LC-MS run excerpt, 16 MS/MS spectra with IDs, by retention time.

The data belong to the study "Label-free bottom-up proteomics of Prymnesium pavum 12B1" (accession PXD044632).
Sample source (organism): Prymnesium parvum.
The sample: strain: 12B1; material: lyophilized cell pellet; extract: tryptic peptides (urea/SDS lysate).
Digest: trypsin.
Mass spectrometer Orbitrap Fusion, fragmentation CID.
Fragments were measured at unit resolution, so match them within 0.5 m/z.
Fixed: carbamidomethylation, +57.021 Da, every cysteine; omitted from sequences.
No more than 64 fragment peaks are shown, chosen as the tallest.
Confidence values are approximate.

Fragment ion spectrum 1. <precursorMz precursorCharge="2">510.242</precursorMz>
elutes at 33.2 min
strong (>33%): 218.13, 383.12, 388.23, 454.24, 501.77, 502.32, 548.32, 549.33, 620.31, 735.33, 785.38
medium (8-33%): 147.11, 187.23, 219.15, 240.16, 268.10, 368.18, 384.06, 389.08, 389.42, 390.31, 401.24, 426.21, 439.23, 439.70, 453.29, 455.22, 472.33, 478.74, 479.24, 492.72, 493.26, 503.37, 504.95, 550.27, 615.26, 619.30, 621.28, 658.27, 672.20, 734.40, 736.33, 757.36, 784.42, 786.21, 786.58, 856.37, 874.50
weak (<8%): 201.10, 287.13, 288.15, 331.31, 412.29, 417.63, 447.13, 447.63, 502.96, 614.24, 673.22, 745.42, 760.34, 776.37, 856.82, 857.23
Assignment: EGVDACGIAK (prob. 0.99)
Neutral mass: 1018.469 Da
Fragment ions: {"y1": 147.11, "y2-NH3": 201.10, "y2": 218.13, "b3-H2O": 268.10, "y3": 331.31, "b4-H2O": 383.12, "y4": 388.23, "y4 iso1": 389.08, "b4": 401.24, "b5-H2O": 454.24, "b5": 472.33, "y5": 548.32, "b6-H2O": 614.24, "y6": 619.30, "y7": 734.40}

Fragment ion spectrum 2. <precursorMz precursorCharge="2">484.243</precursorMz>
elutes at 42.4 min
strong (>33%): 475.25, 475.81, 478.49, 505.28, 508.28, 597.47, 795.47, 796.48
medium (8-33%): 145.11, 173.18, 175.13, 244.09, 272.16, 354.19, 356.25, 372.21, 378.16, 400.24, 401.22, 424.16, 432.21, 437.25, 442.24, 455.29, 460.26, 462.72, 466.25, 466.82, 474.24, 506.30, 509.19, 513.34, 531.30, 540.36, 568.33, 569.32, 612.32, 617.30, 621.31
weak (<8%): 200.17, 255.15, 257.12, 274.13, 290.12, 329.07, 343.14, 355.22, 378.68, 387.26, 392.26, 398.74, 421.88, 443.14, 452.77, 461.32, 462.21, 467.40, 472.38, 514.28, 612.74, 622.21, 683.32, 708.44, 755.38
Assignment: TASSIAFDR (prob. 0.99)
Neutral mass: 966.471 Da
Fragment ions: {"a2": 145.11, "b2": 173.18, "y1": 175.13, "y2-H2O": 272.16, "y2": 290.12, "y3": 437.25, "b5-H2O": 442.24, "b5-H2O iso1": 443.14, "b5": 460.26, "b5 iso1": 461.32, "precursor-H2O 2+": 475.25, "y4": 508.28, "y4 iso1": 509.19, "b6-H2O": 513.34, "b6-H2O iso1": 514.28, "b6": 531.30, "y5": 621.31, "y6": 708.44, "y7": 795.47, "y7 iso1": 796.48}

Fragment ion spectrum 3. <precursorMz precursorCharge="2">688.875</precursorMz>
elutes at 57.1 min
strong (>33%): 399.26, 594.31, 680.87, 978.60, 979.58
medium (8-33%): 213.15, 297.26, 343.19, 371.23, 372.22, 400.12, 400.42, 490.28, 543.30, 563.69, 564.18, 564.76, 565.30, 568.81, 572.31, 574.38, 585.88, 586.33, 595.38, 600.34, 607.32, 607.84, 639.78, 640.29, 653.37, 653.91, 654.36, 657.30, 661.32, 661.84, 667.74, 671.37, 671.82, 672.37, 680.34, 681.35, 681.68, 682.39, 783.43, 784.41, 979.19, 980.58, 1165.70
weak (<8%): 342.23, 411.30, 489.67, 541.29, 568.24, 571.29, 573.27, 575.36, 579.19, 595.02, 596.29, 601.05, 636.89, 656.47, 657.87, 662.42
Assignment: LVGEPTVSPPGPAR (prob. 0.90)
Neutral mass: 1375.735 Da
Fragment ions: {"b2": 213.15, "y3": 343.19, "a4": 371.23, "b4": 399.26, "b6-H2O": 579.19, "y6": 594.31, "precursor-NH3 2+": 680.87, "y7": 681.35, "b8": 783.43, "y10": 978.60}

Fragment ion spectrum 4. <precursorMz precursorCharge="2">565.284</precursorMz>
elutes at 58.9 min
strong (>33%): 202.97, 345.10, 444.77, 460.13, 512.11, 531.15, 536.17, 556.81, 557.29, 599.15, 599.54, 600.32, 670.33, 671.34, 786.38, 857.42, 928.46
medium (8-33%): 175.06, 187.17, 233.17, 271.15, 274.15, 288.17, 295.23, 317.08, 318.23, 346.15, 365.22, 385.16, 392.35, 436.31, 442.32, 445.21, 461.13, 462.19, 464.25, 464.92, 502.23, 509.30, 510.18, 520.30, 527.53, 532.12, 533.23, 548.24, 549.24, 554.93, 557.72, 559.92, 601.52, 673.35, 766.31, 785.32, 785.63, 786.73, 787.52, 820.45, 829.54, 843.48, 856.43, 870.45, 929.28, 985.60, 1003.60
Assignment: MAAADAPDVLR (prob. 0.99)
Neutral mass: 1128.553 Da
Fragment ions: {"y1 or a2": 175.06, "b2": 202.97, "y2-NH3": 271.15, "b3": 274.15, "y2": 288.17, "a4": 317.08, "b4": 345.10, "b5": 460.13, "y9 2+": 464.25, "y4": 502.23, "b6": 531.15, "b6 iso1": 532.12, "y5": 599.15, "y6": 670.33, "y7": 785.32, "y8": 856.43}

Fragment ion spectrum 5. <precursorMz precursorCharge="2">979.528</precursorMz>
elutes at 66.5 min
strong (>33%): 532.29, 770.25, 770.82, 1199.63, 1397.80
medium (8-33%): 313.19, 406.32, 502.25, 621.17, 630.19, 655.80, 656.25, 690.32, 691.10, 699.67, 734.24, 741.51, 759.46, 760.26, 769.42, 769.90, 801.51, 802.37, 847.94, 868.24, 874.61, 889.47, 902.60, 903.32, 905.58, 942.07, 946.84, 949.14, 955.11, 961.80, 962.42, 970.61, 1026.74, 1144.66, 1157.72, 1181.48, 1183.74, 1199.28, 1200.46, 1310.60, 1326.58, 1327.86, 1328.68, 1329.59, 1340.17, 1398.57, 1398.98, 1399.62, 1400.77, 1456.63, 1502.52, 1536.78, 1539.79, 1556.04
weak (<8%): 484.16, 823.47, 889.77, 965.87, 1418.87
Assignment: IGAIFKEPTVTPTAEQQK (prob. 0.90)
Neutral mass: 1957.041 Da
Fragment ions: {"b5-H2O": 484.16, "b5": 502.25, "y4": 532.29, "b7-H2O": 741.51, "b7": 759.46, "b7 iso1": 760.26, "b15-H2O 2+": 769.42, "y7": 801.51, "y8": 902.60, "precursor-H2O 2+": 970.61, "b11": 1157.72, "y11": 1199.63, "y11 iso1": 1200.46, "y12": 1328.68, "y12 iso1": 1329.59, "y13": 1456.63}

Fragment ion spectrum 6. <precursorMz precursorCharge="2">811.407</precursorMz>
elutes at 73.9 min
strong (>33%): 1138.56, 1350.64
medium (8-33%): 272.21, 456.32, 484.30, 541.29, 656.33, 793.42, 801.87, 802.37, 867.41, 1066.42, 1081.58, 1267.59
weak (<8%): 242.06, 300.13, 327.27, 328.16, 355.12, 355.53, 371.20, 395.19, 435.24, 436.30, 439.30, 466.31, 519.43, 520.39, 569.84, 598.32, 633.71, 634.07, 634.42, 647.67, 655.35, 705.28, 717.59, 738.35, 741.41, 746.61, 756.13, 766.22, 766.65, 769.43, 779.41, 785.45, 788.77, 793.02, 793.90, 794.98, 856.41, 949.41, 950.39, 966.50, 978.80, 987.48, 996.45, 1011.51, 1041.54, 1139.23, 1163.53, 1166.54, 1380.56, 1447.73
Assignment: ALGLEPGQSLDGPDPR (prob. 0.99)
Neutral mass: 1620.799 Da
Fragment ions: {"b3": 242.06, "y2": 272.21, "a4": 327.27, "b4": 355.12, "a5": 456.32, "y4 or b5": 484.30, "y5": 541.29, "y11 2+": 569.84, "y12 2+": 634.42, "y6": 656.33, "y7": 769.43, "precursor-H2O 2+": 802.37, "y8": 856.41, "y10": 1041.54, "b11": 1081.58, "y11": 1138.56, "y12": 1267.59, "b14": 1350.64, "b15": 1447.73}

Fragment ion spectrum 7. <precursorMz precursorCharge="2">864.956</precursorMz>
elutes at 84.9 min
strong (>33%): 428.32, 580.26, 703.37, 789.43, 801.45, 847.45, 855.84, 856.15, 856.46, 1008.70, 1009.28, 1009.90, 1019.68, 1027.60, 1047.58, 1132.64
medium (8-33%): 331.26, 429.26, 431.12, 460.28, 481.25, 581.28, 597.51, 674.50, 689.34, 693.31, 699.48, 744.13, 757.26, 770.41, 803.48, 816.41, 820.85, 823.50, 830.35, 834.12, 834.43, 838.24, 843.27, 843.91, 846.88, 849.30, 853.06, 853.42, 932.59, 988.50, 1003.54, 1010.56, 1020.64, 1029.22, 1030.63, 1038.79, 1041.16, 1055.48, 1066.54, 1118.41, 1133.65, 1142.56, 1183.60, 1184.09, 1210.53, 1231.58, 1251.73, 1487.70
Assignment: QLQQVLSEETIEGVR (prob. 0.99)
Neutral mass: 1727.897 Da
Fragment ions: {"y3": 331.26, "y4": 460.28, "b4-NH3": 481.25, "b5-NH3": 580.26, "b5": 597.51, "y6": 674.50, "b6-NH3": 693.31, "y7": 803.48, "precursor-H2O 2+": 855.84, "y8": 932.59, "y9": 1019.68, "y9 iso1": 1020.64, "b9": 1055.48, "y10": 1132.64, "y10 iso1": 1133.65, "y11": 1231.58, "b11-H2O": 1251.73, "y13": 1487.70}

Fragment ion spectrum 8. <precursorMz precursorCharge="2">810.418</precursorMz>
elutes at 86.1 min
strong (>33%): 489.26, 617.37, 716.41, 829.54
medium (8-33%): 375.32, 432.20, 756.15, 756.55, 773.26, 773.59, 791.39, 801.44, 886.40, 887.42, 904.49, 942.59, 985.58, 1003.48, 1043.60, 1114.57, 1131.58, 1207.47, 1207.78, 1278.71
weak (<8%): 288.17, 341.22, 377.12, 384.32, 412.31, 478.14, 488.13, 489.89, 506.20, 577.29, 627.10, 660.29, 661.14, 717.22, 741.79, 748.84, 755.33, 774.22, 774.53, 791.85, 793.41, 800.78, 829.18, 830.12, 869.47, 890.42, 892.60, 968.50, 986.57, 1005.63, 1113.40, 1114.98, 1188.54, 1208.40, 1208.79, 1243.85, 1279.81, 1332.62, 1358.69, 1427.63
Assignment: FNDEATILVQGGSLR (prob. 0.99)
Neutral mass: 1618.821 Da
Fragment ions: {"y2": 288.17, "y3": 375.32, "b3": 377.12, "y4": 432.20, "a4": 478.14, "b4-H2O": 488.13, "y5": 489.26, "b4": 506.20, "b5": 577.29, "y6": 617.37, "b6-H2O": 660.29, "y7": 716.41, "y7 iso1": 717.22, "b7-H2O": 773.26, "b7": 791.39, "precursor-H2O 2+": 801.44, "y8": 829.54, "b8-H2O": 886.40, "b8": 904.49, "y9": 942.59, "b9-H2O": 985.58, "b9": 1003.48, "y10": 1043.60, "y11 or b10-NH3": 1114.57, "b10": 1131.58, "b11": 1188.54, "y12": 1243.85, "b13": 1332.62, "y13": 1358.69, "b14-H2O": 1427.63}

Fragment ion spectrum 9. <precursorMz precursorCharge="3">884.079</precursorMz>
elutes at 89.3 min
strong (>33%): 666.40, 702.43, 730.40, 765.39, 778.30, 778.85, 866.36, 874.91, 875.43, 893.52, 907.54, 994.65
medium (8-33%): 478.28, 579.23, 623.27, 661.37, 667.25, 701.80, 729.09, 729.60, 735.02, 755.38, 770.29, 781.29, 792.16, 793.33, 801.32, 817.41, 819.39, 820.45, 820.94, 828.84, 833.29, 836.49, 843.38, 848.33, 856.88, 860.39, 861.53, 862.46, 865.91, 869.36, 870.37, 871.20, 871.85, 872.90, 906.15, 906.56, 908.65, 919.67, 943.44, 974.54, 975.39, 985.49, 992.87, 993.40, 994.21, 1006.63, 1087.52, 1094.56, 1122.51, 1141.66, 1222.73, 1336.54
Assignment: VALGGQDCHWEAGGAFTGAVSTAM(ox)LK (prob. 0.90)
Neutral mass: 2649.215 Da
Fragment ions: {"y4": 478.28, "y5": 579.23, "y6": 666.40, "y6 iso1": 667.25, "y7": 765.39, "b8": 801.32, "b16 2+": 828.84, "y8": 836.49, "y17 2+": 856.88, "y9": 893.52, "b19 2+": 943.44, "y10": 994.65, "b23 2+": 1122.51, "y11": 1141.66}

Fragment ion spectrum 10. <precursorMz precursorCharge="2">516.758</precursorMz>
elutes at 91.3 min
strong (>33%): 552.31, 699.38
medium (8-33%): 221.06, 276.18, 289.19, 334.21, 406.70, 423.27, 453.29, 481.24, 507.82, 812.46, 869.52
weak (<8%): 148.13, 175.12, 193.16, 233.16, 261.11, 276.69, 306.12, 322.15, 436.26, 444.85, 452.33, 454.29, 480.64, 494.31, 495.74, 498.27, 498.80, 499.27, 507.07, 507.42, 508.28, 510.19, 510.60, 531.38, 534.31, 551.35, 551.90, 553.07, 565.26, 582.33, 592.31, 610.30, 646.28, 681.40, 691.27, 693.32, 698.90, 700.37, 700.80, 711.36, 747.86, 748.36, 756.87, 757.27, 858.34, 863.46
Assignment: YGLFETFR (prob. 0.99)
Neutral mass: 1031.501 Da
Fragment ions: {"y1": 175.12, "a2": 193.16, "b2": 221.06, "y4 2+": 276.69, "y2": 322.15, "b3": 334.21, "y6 2+": 406.70, "y3": 423.27, "a4": 453.29, "b4": 481.24, "precursor-H2O 2+": 507.82, "y4": 552.31, "a5": 582.33, "b5-H2O": 592.31, "b5": 610.30, "y5": 699.38, "y5 iso1": 700.37, "b6": 711.36, "y6": 812.46, "y7": 869.52}

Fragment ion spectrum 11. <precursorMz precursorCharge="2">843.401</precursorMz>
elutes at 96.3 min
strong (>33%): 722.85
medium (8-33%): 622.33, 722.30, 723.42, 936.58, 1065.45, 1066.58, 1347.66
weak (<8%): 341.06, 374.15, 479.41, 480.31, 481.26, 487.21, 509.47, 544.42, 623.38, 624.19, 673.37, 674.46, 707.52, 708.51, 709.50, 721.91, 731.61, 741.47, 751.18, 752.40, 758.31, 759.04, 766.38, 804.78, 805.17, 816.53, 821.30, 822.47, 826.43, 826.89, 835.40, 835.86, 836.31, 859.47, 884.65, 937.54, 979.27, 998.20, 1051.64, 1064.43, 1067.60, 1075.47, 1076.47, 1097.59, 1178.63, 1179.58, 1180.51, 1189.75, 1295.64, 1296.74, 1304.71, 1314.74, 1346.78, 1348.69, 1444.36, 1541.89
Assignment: GDAPPALEDLDLSNMK (prob. 0.90)
Neutral mass: 1684.787 Da
Fragment ions: {"b4": 341.06, "y3-H2O": 374.15, "y4": 479.41, "a6": 481.26, "b7": 622.33, "y12 2+": 673.37, "y6": 707.52, "y13 2+": 722.30, "a8": 723.42, "y9": 1064.43, "a11": 1066.58, "b11-H2O": 1076.47, "a12": 1179.58}

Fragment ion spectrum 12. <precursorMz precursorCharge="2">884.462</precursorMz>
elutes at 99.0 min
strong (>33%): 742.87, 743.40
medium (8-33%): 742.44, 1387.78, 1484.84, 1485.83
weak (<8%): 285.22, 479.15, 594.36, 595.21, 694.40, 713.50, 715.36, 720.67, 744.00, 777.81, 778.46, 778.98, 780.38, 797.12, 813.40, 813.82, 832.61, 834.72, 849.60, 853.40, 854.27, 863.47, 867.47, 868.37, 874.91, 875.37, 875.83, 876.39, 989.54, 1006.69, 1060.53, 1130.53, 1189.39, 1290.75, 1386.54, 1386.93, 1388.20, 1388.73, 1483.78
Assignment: AAAAPPPADLIADFQATK (prob. 0.90)
Neutral mass: 1766.909 Da
Fragment ions: {"b4": 285.22, "y5": 594.36, "y14 2+": 742.87, "y7": 780.38, "y8-NH3": 876.39, "y14": 1483.78}

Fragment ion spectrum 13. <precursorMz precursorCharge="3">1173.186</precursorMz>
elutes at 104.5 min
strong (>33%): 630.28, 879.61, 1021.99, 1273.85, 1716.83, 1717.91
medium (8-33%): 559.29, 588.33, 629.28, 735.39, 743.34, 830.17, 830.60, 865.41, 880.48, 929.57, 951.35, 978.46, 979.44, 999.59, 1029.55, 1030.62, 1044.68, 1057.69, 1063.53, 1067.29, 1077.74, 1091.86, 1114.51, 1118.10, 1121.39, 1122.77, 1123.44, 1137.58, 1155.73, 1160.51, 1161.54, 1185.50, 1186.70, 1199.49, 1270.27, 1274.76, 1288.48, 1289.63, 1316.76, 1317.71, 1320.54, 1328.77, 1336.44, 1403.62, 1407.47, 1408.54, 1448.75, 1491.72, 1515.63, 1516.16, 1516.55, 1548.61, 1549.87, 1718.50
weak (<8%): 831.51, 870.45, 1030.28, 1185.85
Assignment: CSCEPTESGIGGTASCSMENEPVVVGSFTVLQK (prob. 0.90)
Neutral mass: 3516.536 Da
Fragment ions: {"y5": 588.33, "y6 or b6": 735.39, "y8": 879.61, "y8 iso1": 880.48, "b8": 951.35, "y9": 978.46, "y9 iso1": 979.44, "y10": 1077.74, "y20 2+": 1091.86, "b10": 1121.39, "b11-H2O": 1160.51, "b11-H2O iso1": 1161.54, "y23 2+": 1199.49, "y12": 1273.85, "y12 iso1": 1274.76, "b25 2+": 1320.54, "b13": 1336.44, "b14": 1407.47, "b14 iso1": 1408.54, "b29 2+": 1516.16}

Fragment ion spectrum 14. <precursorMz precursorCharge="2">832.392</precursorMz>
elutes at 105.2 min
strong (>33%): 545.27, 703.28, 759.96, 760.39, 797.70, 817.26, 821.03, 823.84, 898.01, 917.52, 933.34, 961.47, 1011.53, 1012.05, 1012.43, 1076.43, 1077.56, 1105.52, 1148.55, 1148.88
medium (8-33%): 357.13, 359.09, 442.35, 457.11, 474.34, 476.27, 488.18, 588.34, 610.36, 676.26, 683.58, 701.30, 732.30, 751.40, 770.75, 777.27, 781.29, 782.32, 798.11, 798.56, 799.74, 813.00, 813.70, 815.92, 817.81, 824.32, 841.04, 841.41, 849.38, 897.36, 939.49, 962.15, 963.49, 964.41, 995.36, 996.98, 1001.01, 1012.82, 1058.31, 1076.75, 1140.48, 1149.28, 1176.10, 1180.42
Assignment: TDEEIIDATMGELAR (prob. 0.99)
Neutral mass: 1662.769 Da
Fragment ions: {"y3": 359.09, "b4-H2O": 457.11, "y4": 488.18, "y5": 545.27, "y6": 676.26, "b6": 701.30, "y7": 777.27, "y9": 963.49, "y10": 1076.43}

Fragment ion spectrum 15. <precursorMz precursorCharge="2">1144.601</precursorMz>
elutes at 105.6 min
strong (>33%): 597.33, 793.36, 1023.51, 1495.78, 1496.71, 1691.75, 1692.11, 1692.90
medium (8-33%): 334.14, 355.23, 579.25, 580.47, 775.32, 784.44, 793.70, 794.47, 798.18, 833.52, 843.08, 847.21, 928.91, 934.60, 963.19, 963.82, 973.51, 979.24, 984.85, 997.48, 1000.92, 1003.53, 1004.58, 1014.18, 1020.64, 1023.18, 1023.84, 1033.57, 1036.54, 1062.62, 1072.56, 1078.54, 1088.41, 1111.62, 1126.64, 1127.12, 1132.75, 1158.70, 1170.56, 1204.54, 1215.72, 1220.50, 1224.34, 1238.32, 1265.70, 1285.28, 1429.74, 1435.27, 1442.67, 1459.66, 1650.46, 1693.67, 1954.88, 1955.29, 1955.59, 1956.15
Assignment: EIPGSIPVPIDFPAGGFLFAPF (prob. 0.90)
Neutral mass: 2287.187 Da
Fragment ions: {"y3": 334.14, "b6-H2O": 579.25, "b6": 597.33, "b8-H2O": 775.32, "b8": 793.36, "y7": 798.18, "b10": 1003.53, "y10": 1023.51, "y11": 1170.56, "b12": 1265.70, "y14": 1495.78, "y14 iso1": 1496.71, "y16": 1691.75, "b19": 1954.88}

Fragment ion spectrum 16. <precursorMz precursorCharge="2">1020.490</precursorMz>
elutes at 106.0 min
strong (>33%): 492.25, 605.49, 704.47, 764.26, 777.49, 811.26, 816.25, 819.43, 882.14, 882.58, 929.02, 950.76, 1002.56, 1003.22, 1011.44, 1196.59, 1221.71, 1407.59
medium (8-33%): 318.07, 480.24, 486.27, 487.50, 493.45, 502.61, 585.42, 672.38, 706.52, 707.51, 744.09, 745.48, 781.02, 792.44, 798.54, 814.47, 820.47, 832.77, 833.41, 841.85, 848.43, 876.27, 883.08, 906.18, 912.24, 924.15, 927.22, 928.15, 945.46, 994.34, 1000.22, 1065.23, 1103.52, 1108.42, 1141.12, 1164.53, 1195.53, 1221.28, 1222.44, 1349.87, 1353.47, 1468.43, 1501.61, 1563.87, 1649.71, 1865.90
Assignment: LGEGEFWGDSNAATIGFLR (prob. 0.99)
Neutral mass: 2038.965 Da
Fragment ions: {"b5": 486.27, "y4": 492.25, "y4 iso1": 493.45, "y5": 605.49, "y13 2+": 704.47, "y6": 706.52, "y7": 777.49, "b7": 819.43, "b7 iso1": 820.47, "y8 or a8": 848.43, "b8": 876.27, "y9-NH3": 945.46, "precursor-H2O 2+": 1011.44, "y11": 1164.53, "y12": 1221.71, "y13": 1407.59, "b18": 1865.90}